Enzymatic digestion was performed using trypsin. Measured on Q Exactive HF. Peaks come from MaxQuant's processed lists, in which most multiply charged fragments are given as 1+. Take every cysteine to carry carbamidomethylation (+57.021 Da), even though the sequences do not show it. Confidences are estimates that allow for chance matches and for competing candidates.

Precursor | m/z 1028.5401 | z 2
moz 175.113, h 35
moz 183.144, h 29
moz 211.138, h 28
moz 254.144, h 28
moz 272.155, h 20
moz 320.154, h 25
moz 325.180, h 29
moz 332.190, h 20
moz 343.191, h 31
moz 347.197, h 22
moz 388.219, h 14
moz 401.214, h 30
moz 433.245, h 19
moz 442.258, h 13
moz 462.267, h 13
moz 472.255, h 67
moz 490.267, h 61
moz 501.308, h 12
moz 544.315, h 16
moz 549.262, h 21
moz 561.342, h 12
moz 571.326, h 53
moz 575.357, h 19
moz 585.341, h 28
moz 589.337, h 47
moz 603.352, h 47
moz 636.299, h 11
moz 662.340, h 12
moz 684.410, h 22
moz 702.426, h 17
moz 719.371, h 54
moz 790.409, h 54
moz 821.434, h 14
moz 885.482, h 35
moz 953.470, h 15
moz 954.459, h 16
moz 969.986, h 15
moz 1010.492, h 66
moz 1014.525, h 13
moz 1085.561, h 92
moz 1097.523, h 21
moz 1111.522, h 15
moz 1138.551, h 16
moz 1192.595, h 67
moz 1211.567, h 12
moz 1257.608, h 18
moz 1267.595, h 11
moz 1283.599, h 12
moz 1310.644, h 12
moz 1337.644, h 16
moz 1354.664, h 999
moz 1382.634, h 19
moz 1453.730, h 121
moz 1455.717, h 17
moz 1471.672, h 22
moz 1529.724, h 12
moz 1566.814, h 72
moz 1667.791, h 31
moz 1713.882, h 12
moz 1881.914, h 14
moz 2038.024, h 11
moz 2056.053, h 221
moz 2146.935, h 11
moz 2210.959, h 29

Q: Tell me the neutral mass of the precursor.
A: The neutral mass is 2055.066 Da, from (m/z − 1.00728) × 2.

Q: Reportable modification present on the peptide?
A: Modifications to report: none.

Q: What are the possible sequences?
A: GITAFLVPGDAEGLTAAAPER (prob. 99%)

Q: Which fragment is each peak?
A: 401.214 = y_3, 433.245 = internal ITAF, 472.255 = y_4, 490.267 = b_5, 575.357 = a_6, 585.341 = b_6-H2O, 603.352 = b_6, 684.410 = b_7-H2O, 702.426 = b_7, 885.482 = y_9, 1014.525 = y_10, 1085.561 = y_11, 1257.608 = y_13, 1337.644 = y_14-NH3, 1354.664 = y_14, 1453.730 = y_15, 1566.814 = y_16, 1713.882 = y_17